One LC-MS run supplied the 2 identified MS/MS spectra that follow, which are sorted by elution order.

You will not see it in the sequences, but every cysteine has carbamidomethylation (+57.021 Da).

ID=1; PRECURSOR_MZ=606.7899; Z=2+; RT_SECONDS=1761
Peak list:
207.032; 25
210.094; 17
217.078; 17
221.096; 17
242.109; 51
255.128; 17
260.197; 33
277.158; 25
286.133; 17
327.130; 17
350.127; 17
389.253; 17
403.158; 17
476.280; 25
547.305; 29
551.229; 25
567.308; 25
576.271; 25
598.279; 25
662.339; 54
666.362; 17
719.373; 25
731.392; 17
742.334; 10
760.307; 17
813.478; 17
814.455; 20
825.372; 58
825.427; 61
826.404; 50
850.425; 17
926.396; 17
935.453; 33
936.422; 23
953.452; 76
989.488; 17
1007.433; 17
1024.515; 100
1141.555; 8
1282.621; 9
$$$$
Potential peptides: {"STAQYDASEIK": 0.99}
PTMs: none
Intensity explained: 41%
Labelled peaks:
242.109	b3-H2O+
260.197	y2+
476.280	y4+
547.305	y5+
598.279	precursor-NH3++
662.339	y6+
935.453	y8-H2O+
936.422	y8-NH3+
953.452	y8+
1024.515	y9+

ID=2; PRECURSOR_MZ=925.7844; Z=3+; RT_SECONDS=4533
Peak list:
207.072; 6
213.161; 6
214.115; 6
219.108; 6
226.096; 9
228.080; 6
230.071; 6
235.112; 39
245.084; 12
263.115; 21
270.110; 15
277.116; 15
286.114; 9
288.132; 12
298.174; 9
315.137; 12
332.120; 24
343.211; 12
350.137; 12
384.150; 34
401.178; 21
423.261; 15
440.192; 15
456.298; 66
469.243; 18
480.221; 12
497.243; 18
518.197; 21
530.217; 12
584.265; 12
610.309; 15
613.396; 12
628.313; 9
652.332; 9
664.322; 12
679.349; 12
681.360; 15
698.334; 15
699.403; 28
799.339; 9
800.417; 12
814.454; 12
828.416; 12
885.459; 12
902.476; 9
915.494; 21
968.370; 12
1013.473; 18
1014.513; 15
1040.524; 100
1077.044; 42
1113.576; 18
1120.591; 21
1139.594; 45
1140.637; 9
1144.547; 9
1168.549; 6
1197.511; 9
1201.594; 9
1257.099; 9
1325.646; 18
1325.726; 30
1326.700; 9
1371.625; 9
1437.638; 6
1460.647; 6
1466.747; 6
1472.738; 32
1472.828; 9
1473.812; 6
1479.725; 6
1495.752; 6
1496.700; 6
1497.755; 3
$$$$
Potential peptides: {"DFSWSPGDNIIAFWVPEDKDIPAR": 0.90}
PTMs: none
Intensity explained: 45%
Labelled peaks:
235.112	a2+
270.110	int. PGD
332.120	b3-H2O+
343.211	y3+
350.137	b3+
384.150	int. PGDN
456.298	y4+
518.197	b4-H2O+
698.334	int. PEDKDI
699.403	y6+
814.454	y7+
1040.524	y9+
1077.044	y19++
1120.591	y20++
1139.594	y10+
1257.099	b22-NH3++
1472.738	y12+

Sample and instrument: organism=Oncorhynchus mykiss. Conditions of this sample: material: posterior intestinal mucosa; treatment: Yersinia ruckeri biotype 2 (A7959-11) bath exposure; time: 3 days post exposure; extract: FASP tryptic digest. The sample was digested using trypsin. Which instrument? TripleTOF 5600.